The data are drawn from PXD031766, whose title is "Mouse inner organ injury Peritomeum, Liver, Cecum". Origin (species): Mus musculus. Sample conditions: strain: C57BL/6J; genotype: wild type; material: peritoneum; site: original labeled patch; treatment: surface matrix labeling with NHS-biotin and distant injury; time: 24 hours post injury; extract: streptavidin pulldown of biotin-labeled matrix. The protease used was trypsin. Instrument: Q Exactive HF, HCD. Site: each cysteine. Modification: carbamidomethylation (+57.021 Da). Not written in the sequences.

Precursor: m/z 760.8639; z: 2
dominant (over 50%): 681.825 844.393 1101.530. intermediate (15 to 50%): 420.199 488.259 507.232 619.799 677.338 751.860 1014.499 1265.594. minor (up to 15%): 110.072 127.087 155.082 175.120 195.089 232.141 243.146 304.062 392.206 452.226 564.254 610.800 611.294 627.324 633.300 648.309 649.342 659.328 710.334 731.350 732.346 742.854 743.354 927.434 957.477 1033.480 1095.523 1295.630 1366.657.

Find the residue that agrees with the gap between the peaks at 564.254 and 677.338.
Peak-to-peak difference 113.084; matches leucine or isoleucine (L/I), residue mass 113.084.

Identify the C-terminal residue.
R, that is, arginine.

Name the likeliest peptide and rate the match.
1. GPAGHSGLP(+15.99)GADGAQGR	strong

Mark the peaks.
175.120 -> y1; 232.141 -> y2; 488.259 -> y5; 731.350 -> y8; 844.393 -> y9; 957.477 -> y10; 1014.499 -> y11; 1101.530 -> y12; 619.799 -> y13^2; 648.309 -> y14^2; 1366.657 -> y15; 155.082 -> b2; 420.199 -> b5; 507.232 -> b6; 564.254 -> b7; 677.338 -> b8; 1033.480 -> b12; 659.328 -> b8-H2O; 127.087 -> a2; 392.206 -> a5; 649.342 -> a8; 751.860 -> precursor-H2O^2; 195.089 -> int. GH; 110.072 -> H immonium

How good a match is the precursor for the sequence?
The m/z calculates to 760.8637, so the error is +0.3 ppm.

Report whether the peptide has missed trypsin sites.
No.